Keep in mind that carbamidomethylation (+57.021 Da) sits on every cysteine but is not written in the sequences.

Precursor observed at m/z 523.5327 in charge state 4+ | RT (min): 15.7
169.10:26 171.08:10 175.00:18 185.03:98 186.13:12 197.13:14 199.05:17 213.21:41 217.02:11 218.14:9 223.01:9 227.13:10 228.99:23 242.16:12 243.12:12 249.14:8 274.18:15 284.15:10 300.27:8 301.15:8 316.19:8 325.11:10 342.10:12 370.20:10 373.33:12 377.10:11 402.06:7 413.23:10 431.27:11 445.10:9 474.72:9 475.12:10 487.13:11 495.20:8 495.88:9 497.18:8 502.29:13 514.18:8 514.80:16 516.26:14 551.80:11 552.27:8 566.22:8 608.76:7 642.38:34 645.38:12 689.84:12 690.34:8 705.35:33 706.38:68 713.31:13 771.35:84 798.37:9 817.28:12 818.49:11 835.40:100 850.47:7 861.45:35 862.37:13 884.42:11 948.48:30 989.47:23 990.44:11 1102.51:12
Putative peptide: DGKPVSEYIIKTDENVRK
Estimated probability: 0.90
PTMs: none
Theoretical neutral mass: 2090.1008 Da
Mass error: +0.4 ppm
Intensity explained: 19%
Bond coverage: 7 of 17
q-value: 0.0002
Neutral mass: 2090.102 Da
Identified fragments:
169.10 26 unknown
171.08 10 unknown
175.00 18 unknown
185.03 98 unknown
186.13 12 unknown
197.13 14 unknown
199.05 17 unknown
213.21 41 unknown
217.02 11 unknown
218.14 9 unknown
223.01 9 unknown
227.13 10 unknown
228.99 23 unknown
242.16 12 unknown
243.12 12 unknown
249.14 8 b5++
274.18 15 unknown
284.15 10 unknown
300.27 8 unknown
301.15 8 b3+
316.19 8 unknown
325.11 10 unknown
342.10 12 unknown
370.20 10 a4+
373.33 12 unknown
377.10 11 unknown
402.06 7 unknown
413.23 10 unknown
431.27 11 y7++
445.10 9 unknown
474.72 9 unknown
475.12 10 unknown
487.13 11 unknown
495.20 8 b9++ or y8++
495.88 9 unknown
497.18 8 b5+
502.29 13 unknown
514.18 8 unknown
514.80 16 unknown
516.26 14 y4+
551.80 11 y9++ or b10++
552.27 8 unknown
566.22 8 b6-H2O+
608.76 7 y10++
642.38 34 unknown
645.38 12 y5+
689.84 12 y11++
690.34 8 unknown
705.35 33 unknown
706.38 68 unknown
713.31 13 b7+
771.35 84 unknown
798.37 9 y13++
817.28 12 unknown
818.49 11 unknown
835.40 100 unknown
850.47 7 unknown
861.45 35 y7+
862.37 13 y7+ 13C
884.42 11 unknown
948.48 30 unknown
989.47 23 y8+ or b9+
990.44 11 unknown
1102.51 12 b10+ or y9+

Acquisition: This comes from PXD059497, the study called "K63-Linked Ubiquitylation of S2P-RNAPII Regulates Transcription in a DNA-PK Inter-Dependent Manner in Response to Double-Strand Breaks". The sample was obtained from Homo sapiens. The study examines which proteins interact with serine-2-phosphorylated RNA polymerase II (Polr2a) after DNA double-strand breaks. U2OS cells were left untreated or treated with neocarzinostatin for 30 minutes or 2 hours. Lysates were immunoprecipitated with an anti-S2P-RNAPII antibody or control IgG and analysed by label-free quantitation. Proteins were digested with trypsin. Peptides were fragmented with HCD and the spectra were recorded on Orbitrap Fusion Lumos. Fragment tolerance: 0.5 m/z.